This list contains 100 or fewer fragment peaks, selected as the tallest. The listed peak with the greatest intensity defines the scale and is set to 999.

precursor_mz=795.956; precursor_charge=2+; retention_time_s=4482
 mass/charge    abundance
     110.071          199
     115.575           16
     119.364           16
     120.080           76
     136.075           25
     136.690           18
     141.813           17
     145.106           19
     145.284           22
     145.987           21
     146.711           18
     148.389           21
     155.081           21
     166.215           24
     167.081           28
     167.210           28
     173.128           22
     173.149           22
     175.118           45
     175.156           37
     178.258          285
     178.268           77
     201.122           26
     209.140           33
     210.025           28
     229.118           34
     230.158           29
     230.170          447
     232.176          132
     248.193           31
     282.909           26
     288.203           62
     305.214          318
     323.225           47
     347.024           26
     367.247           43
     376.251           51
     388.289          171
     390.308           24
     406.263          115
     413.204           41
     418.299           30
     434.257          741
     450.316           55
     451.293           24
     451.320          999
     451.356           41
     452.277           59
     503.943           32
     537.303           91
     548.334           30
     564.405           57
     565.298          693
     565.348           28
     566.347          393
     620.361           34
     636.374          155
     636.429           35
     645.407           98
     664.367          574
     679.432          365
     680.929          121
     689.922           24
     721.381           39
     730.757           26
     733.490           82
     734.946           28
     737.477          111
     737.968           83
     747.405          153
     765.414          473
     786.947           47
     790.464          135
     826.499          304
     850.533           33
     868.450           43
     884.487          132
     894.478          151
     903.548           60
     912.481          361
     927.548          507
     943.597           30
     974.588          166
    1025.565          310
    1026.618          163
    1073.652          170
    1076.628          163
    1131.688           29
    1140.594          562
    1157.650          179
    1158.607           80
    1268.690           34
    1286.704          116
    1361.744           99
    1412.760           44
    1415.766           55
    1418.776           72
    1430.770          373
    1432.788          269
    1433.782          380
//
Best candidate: (tmtpro)-EMVTFLDK(tmtpro) (firm, 99%)
Monoisotopic mass: 1589.8984 Da
Bonds covered: 7 of 7
Source protein: Bifunctional epoxide hydrolase 2 (Ephx2, P34914)
Organism: Mus musculus
Peak labels:
y1	451.320
y2	566.347
y3	679.432
y4	826.499
y5	927.548
y6	1026.618
y7	1157.650
b1	434.257
b2	565.298
b3	664.367
b4	765.414
b5	912.481
b6	1025.565
b7	1140.594
y2-H2O	548.334
b4-H2O	747.405
b5-H2O	894.478
a1	406.263
a2	537.303
a3	636.374
a5	884.487
precursor-H2O^2	786.947
internal-VT-CO	173.128
internal-VT	201.122
internal-LD	229.118
immonium F	120.080
whole tag	305.214

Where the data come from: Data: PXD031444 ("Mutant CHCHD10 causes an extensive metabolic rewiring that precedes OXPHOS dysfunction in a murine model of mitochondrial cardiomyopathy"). Organism(s): Mus musculus. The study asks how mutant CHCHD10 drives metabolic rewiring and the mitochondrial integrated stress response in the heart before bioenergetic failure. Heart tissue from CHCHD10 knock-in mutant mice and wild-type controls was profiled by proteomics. Experimental condition: material: heart. The proteins were cleaved with trypsin. Fragmentation by HCD; spectra measured on Orbitrap Fusion Lumos.